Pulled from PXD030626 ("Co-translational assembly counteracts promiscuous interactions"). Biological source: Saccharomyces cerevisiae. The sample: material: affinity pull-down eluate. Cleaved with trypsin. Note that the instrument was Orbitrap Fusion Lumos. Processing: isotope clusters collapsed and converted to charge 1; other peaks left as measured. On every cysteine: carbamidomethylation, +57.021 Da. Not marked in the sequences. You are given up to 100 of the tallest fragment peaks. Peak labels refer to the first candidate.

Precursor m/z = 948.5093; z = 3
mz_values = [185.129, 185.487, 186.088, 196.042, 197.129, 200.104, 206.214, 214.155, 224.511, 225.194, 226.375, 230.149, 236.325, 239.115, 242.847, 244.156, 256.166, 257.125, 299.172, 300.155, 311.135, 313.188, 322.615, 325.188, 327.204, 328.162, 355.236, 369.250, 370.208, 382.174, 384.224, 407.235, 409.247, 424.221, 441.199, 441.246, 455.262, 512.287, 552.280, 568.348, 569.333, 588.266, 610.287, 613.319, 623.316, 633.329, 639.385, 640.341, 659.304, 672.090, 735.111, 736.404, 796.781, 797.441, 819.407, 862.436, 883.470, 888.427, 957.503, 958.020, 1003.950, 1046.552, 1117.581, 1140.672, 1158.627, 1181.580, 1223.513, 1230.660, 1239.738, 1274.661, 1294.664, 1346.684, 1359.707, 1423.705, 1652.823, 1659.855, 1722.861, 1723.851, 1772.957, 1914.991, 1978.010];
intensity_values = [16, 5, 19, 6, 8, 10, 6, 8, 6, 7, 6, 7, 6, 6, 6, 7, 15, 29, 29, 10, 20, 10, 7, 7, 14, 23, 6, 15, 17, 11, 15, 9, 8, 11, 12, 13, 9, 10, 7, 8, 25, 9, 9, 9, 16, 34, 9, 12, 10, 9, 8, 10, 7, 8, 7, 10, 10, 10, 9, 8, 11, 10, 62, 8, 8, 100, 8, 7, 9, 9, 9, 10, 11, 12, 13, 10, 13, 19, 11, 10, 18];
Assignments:
ion	m/z
y10	1181.580
y10-CH4SO	1117.581
y5	633.329
int ANA	257.125
b3	299.172
y5-CH4SO	569.333
int ANAA	328.162
y15 M+1	1723.851
y18	1978.010
b4	370.208
b7-NH3	623.316
b2	185.129
int IAA	256.166
int AAQL	384.224
int LIAA	369.250
int AAIA	327.204
b5	441.246
y15	1722.861
b7	640.341
y12	1423.705
b5-NH3	424.221
y12-CH4SO	1359.707
y8-CH4SO	883.470
int AQL	313.188
b8-NH3	736.404
b6	512.287
int IAD	300.155
y11	1294.664
y3	407.235
y11-CH4SO	1230.660
y6	819.407
y2-CH4SO	230.149
int QLI	355.236
Interpretation: IANAAAQLIAAIADIELPHGAWPELM[Oxidation]K 0.99
Modifications: oxidation on M26 | Chemical formula: C129H207N33O37S | Calculated mass: 2842.5051 Da | Error: +0.3 ppm | Cleavages seen: 14 of 26 | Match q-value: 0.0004 | Observed mass: 2842.506 Da | Order taken from the database: I1-A2, A10-I12, A13-I15, P18-A21, P23-E24, L25-K27